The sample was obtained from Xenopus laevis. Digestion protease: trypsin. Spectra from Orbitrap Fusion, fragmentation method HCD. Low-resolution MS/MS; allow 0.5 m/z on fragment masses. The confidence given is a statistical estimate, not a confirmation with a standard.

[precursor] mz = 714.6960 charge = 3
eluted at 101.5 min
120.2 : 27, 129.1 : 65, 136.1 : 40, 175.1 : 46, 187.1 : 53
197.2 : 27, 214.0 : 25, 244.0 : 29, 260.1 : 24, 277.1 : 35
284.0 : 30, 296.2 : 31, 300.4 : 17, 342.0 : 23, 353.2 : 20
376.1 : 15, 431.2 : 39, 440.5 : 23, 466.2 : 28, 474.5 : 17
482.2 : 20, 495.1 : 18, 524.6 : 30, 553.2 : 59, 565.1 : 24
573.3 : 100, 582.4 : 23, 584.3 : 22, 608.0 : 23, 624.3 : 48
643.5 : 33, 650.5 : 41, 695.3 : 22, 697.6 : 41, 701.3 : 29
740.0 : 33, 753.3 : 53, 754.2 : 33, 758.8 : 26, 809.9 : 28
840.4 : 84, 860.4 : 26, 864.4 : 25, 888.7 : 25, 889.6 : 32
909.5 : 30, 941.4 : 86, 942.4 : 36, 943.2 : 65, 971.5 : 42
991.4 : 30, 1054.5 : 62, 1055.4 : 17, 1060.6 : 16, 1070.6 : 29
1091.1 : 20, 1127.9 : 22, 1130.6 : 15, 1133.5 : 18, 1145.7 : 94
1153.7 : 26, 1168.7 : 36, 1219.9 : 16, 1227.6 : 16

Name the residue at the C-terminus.
Arginine (R)

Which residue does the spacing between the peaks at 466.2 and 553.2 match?
Gap: 87.0 | Match: serine (S) | Residue mass: 87.0

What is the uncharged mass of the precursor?
It is 2141.066 Da, since (m/z − 1.00728) × 3 gives that value.

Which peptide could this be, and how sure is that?
- QLQETIFEVLTSEASYQR (high, 99%)

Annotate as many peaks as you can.
| m/z | ion |
|---|---|
| 136.1 | imm(Y) |
| 175.1 | y1 |
| 277.1 | y4^2 |
| 353.2 | b3-NH3 |
| 466.2 | y3 |
| 482.2 | b4-NH3 |
| 553.2 | y4 |
| 582.4 | b5-H2O |
| 624.3 | y5 |
| 753.3 | y6 |
| 754.2 | y6 iso1 |
| 840.4 | y7 |
| 860.4 | b7 |
| 941.4 | y8 |
| 942.4 | y8 iso1 |
| 1054.5 | y9 |
| 1055.4 | y9 iso1 |
| 1153.7 | y10 |

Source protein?
Rho guanine nucleotide exchange factor 19 isoform X1 (LOC108697842, A0A8J0TDH7), residues 247 to 264; the same sequence is also encoded elsewhere (other genes: 1).